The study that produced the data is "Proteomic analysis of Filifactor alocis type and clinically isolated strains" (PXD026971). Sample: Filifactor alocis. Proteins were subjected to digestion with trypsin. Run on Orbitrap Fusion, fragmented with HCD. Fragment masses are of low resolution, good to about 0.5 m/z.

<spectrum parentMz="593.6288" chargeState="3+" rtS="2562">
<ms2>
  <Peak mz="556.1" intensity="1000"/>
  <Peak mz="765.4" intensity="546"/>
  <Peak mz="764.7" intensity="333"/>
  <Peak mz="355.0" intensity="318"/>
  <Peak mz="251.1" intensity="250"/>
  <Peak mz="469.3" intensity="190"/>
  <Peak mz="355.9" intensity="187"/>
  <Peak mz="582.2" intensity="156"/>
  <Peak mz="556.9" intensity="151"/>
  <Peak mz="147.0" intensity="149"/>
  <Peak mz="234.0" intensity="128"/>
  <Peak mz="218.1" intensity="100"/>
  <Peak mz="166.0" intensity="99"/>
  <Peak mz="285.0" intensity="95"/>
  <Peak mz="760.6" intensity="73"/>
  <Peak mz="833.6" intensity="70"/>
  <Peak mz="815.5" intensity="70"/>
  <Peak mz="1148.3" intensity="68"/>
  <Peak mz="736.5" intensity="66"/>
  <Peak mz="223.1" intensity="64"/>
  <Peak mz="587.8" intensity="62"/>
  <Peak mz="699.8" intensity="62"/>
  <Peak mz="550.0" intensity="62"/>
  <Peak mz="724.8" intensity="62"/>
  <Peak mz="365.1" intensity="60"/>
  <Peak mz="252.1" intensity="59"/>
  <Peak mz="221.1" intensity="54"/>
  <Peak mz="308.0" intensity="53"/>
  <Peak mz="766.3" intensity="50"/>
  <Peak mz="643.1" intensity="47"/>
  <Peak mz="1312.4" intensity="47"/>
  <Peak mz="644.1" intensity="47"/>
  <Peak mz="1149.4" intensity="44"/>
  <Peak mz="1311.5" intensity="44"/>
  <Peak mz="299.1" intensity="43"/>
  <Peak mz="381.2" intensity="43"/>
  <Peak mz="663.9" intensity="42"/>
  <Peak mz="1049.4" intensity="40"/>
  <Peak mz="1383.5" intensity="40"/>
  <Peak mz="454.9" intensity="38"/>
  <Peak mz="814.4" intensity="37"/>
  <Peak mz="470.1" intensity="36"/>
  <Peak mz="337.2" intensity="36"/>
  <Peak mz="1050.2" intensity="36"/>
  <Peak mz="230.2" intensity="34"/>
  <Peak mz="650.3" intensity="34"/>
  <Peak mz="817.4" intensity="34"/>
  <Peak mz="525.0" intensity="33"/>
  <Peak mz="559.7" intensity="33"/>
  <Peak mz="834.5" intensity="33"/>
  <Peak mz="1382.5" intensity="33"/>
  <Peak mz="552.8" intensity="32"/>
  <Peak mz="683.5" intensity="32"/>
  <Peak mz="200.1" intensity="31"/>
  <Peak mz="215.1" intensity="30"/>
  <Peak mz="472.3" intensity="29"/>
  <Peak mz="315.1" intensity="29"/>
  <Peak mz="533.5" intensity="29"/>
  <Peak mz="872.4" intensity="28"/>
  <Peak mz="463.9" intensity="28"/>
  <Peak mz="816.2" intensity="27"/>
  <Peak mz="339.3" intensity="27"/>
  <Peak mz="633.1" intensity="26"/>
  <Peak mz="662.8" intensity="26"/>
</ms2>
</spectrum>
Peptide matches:
#1 IHGFEEETRAEVYAK [99%]
Monoisotopic mass: 1777.8635 Da | Precursor error: +0.6 ppm | Explained intensity: 45% | Bonds covered: 10 of 14 | Protein's organism: Filifactor alocis | Stretches of unproven order: R9-E11
Fragment ions:
  147.0 y(1)
  200.1 y(2)-H2O
  218.1 y(2)
  223.1 a(2)
  234.0 b(2)-NH3
  251.1 b(2)
  308.0 b(3)
  381.2 y(3)
  469.3 y(8)^2
  472.3 b(8)^2
  556.1 y(14)^3
  650.3 b(11)^2
  662.8 y(11)^2
  699.8 b(12)^2
  736.5 y(12)^2
  764.7 y(13)^2
  833.6 y(14)^2